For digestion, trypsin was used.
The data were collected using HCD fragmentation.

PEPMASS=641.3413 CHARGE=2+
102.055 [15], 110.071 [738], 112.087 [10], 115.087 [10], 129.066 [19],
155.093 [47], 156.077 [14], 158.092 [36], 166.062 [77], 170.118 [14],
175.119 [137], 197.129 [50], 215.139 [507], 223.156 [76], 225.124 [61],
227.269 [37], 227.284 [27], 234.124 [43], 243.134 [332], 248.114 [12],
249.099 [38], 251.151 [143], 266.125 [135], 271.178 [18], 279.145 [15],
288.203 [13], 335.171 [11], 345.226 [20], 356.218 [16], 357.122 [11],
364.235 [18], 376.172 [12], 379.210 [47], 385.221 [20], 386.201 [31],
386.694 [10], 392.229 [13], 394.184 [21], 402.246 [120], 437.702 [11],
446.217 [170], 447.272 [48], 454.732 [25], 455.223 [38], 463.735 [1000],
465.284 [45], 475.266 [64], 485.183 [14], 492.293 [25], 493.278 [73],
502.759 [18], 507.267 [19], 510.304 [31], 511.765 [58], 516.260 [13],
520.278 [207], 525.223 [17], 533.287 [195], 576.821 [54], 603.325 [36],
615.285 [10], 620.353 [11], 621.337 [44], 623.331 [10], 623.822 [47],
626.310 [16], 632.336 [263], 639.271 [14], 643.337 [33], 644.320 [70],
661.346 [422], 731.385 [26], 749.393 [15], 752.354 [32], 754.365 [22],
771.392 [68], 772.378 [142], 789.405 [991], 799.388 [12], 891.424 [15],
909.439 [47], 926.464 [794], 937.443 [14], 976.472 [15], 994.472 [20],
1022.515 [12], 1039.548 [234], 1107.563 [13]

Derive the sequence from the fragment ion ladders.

Precursor (2+) at m/z 641.3413: neutral mass 1280.668 Da.

Series: y; read from: C-terminus; start: water plus a proton (19.018):
y1 175.119: +156.101 = R
y2 288.203: +113.084 = L/I
y3 345.226: +57.023 = G
y4 402.246: +57.020 = G
y5 533.287: +131.041 = M
y6 661.346: +128.059 = Q
y7 789.405: +128.059 = Q
y8 926.464: +137.059 = H
y9 1039.548: +113.084 = L/I
Remainder from the last y ion to MH+: 242.13 = a gap that could be E + L/I, or K + N

b series, N-terminal end first, starting from the mass of a proton (1.007):
b2 243.134: +242.127 = a gap that could be E + L/I, or K + N
b3 356.218: +113.084 = L/I
b4 493.278: +137.060 = H
b5 621.337: +128.059 = Q
b6 749.393: +128.056 = Q
b? 994.472: +245.079 = a gap that could be M + N
b? 1107.563: +113.091 = L/I
Delta mass, final b ion to full peptide (MH+ minus water): 156.10 = R

So far the sequence reads [gap 242.127]LHQQMGGLR, with masses in place of the unread parts. L is written for L/I.

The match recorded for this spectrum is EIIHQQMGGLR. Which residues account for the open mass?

- EI: calculated 242.127, observed 242.127
Whole peptide: calculated 1280.666 Da, measured 1280.668.

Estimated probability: 0.99
Fragment matches:
y(8)^2 463.735
y(7) 789.405
y(8) 926.464
immonium H 110.071
a(2) 215.139
y(6) 661.346
b(2) 243.134
prec-18^2 632.336
y(9) 1039.548
y(9)^2 520.278
y(5) 533.287
int(IH) 251.151
y(7)-17 772.378
y(1) 175.119
int(HQ) 266.125
y(4) 402.246
int(IH-28) 223.156
b(4) 493.278
y(6)-17 644.320
b(4)-18 475.266
b(2)-18 225.124
y(9)-17^2 511.765
y(10)^2 576.821
int(IHQ) 379.210
y(8)-17 909.439
a(4) 465.284
b(5) 621.337
y(8)-17^2 455.223
b(5)-18 603.325
y(1)-17 158.092
b(6)-18 731.385
int(IIHQ) 492.293
int(HQQ) 394.184
y(4)-17 385.221
b(9) 994.472
y(3) 345.226
int(IHQQ) 507.267
y(2)-17 271.178
int(IIH) 364.235
int(HQQM) 525.223
b(3) 356.218
b(9)-18 976.472
b(6) 749.393
a(1) 102.055
y(5)-17 516.260
b(10) 1107.563
y(2) 288.203
y(9)-17 1022.515
y(7)-17^2 386.694
immonium R-17 112.087